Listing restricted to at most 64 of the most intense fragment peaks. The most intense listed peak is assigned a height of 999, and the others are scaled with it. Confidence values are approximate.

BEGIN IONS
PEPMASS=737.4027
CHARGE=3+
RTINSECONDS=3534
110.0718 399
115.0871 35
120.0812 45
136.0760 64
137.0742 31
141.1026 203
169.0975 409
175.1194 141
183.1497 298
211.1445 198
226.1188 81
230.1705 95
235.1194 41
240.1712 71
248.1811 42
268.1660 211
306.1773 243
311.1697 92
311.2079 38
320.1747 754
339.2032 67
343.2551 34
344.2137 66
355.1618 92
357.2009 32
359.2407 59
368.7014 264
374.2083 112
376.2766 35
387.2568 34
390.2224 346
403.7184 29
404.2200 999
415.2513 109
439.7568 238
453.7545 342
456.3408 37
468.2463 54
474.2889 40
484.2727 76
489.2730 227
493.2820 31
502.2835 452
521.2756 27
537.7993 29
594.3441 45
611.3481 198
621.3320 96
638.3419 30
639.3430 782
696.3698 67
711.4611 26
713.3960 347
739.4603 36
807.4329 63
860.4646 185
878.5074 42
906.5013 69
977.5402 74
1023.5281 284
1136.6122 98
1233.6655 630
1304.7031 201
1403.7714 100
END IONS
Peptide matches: {"[TMT6plex]-NASHPAVAPIYFPQELAR": 0.99}
Modifications: a TMT 6/10/11-plex tag on the N-terminus
Error: +0.7 ppm
Share of listed intensity explained: 88%
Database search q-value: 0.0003
Protein: Heme oxygenase (HMOX1, A0A669B1F9)
Residues: 74-91
Species: Oreochromis niloticus
Neutral mass: 2209.186 Da
Order not shown by the fragments: P13-E15, L16-A17
Fragment annotation: immonium H 110.0718 | immonium F 120.0812 | immonium Y 136.0760 | int(PA-CO) 141.1026 | int(PA) 169.0975 | y1 175.1194 | int(PI-CO) 183.1497 | int(PI) 211.1445 | int(PQ) 226.1188 | tag ion 230.1705 | int(HP) 235.1194 | int(PAV) 268.1660 | b4-H2O++ 311.1697 | b4++ 320.1747 | int(PAVA) 339.2032 | b1 344.2137 | int(PQE) 355.1618 | y6++ 357.2009 | y3 359.2407 | b5++ 368.7014 | int(PIY) 374.2083 | a2 387.2568 | b6++ 404.2200 | b2 415.2513 | b7++ 453.7545 | int(PQEL) 468.2463 | a3 474.2889 | b3-H2O 484.2727 | b8++ 489.2730 | b3 502.2835 | int(PIYF) 521.2756 | b9++ 537.7993 | b10++ 594.3441 | a4 611.3481 | b4-H2O 621.3320 | b4 639.3430 | y6-NH3 696.3698 | y6 713.3960 | b6 807.4329 | y7 860.4646 | a7 878.5074 | b7 906.5013 | b8 977.5402 | y8 1023.5281 | y9 1136.6122 | y10 1233.6655 | y11 1304.7031 | y12 1403.7714

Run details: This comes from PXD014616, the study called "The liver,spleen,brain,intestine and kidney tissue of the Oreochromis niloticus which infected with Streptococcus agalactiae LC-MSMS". The sample was obtained from Oreochromis niloticus niloticus. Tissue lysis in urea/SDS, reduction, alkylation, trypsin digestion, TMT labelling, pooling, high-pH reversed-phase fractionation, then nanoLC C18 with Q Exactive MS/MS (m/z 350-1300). The sample: fraction: 5. Enzyme: trypsin. Setup: Q Exactive, HCD.